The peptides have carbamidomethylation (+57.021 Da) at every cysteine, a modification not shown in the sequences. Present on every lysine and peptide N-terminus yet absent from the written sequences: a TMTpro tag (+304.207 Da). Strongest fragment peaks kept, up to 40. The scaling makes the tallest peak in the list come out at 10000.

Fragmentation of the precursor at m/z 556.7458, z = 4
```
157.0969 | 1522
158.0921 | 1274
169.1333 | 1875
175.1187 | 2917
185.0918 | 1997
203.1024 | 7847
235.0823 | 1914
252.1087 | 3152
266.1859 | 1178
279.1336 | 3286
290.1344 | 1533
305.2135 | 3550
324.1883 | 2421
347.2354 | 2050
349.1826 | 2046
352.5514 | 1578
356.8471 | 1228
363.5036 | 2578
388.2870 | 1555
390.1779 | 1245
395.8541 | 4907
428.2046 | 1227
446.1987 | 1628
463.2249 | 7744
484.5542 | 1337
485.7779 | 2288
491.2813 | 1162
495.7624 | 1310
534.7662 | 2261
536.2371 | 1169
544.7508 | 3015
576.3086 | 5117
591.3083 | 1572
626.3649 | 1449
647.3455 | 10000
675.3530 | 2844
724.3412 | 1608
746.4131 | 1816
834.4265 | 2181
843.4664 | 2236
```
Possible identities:
1. NHS[Phospho]GS[Phospho]RT[Phospho]PPVALNSSR, 60%
Observed mass: 2222.954 Da
Fragment assignments: 175.12 [y1 +R], 349.18 [y3 +SS], 463.22 [y4 +N], 576.31 [y5 +L], 647.35 [y6 +A], 746.41 [y7 +V], 843.47 [y8 +P], 158.09 [y1-NH3], 446.20 [y4-NH3], 305.21 [tag ion]

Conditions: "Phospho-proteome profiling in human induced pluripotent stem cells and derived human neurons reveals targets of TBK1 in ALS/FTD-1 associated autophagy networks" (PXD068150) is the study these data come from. Sample source (organism): Homo sapiens. Experimental condition: method: TMTpro 18-plex, Orbitrap HCD MS2. Peptides were generated by digestion with trypsin. Fragmentation | HCD.